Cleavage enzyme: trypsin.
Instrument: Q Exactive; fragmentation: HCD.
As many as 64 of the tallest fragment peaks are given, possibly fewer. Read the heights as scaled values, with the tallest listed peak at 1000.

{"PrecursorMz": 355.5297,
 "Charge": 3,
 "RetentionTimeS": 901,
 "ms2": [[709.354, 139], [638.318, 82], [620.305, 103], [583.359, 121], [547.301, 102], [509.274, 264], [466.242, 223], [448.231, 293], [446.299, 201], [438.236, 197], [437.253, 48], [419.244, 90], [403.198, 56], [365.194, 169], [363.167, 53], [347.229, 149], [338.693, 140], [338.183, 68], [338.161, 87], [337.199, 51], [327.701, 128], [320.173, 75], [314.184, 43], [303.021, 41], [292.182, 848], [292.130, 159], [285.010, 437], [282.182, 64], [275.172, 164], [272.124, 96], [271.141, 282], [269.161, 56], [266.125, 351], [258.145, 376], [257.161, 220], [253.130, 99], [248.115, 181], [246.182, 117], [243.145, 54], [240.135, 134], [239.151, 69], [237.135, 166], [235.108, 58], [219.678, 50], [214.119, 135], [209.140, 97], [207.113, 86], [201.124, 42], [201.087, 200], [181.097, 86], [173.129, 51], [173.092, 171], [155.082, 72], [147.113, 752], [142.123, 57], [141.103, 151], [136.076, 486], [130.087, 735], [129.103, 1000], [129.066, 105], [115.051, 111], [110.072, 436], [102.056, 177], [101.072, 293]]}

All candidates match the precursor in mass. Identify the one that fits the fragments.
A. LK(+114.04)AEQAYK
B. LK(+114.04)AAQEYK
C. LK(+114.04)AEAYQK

LK(+114.04)AEAYQK, listed as C.

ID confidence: 99%
Labelled peaks:
mz,ion
147.113,y1
275.172,y2
438.236,y3
509.274,y4
638.318,y5
709.354,y6
129.103,y1-H2O
130.087,y1-NH3
257.161,y2-H2O
258.145,y2-NH3
620.305,y5-H2O
272.124,AEA internal
363.167,AYQ internal
101.072,Q immonium
102.056,E immonium
136.076,Y immonium